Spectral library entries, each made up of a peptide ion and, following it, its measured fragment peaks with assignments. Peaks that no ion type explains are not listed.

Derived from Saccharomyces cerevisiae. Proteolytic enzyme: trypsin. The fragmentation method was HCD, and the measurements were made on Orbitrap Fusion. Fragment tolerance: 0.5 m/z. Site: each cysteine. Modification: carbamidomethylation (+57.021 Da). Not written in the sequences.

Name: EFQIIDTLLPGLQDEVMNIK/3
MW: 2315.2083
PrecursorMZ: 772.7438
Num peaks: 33
147.11 5 y1
249.07 3 a2
259.05 3 b2-18
260.18 4 y2
374.22 6 y3
387.13 12 b3-18
405.14 8 b3
406.18 3 b3 M+1
500.26 7 b4-18
505.30 8 y4
518.25 8 b4
519.25 3 b4 M+1
604.36 5 y5
622.67 100 y11^2+
631.32 5 b5
632.35 3 b5 M+1
678.99 8 y12^2+
733.33 6 y6
829.37 10 b7-18
847.43 10 b7
848.39 14 y7
849.40 6 y7 M+1
942.46 8 b8-18
959.43 3 y8-17
960.51 10 b8
961.53 4 b8 M+1
976.43 10 y8
977.46 4 y8 M+1
1073.54 3 b9
1146.48 4 y10
1147.50 2 y10 M+1
1243.57 5 y11
1244.51 3 y11 M+1
Reliability: 99%

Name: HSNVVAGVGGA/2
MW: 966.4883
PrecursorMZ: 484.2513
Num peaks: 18
129.08 53 y2-18
147.04 68 y2
204.05 51 y3
225.05 12 b2
333.19 34 b7^2+
339.11 12 b3
410.19 15 a4
438.17 31 b4
475.44 24 precursor-18^2+
537.29 31 b5
538.23 13 b5 M+1
591.27 11 b6-17
608.28 27 b6
647.35 10 b7-18
665.31 100 b7
666.32 40 b7 M+1
764.34 21 b8
821.45 10 b9
Reliability: 99%

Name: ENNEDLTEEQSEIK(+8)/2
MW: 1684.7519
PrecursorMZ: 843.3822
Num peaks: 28
137.04 18 y1-18
155.07 24 y1
216.06 13 a2
226.11 31 b2-18
244.06 44 b2
268.26 22 y2
340.12 37 b3-18
358.10 22 b3
397.20 13 y3
469.09 15 b4-18
484.22 28 y4
487.12 14 b4
584.14 23 b5-18
602.21 10 b5
612.34 20 y5
698.18 10 b6-17
741.35 41 y6
742.31 11 y6 M+1
799.35 12 b7-17
870.45 44 y7
871.42 15 y7 M+1
953.42 12 y8-18
971.43 100 y8
972.48 47 y8 M+1
1084.60 47 y9
1085.56 17 y9 M+1
1199.48 16 y10
1200.55 11 y10 M+1
Reliability: 99%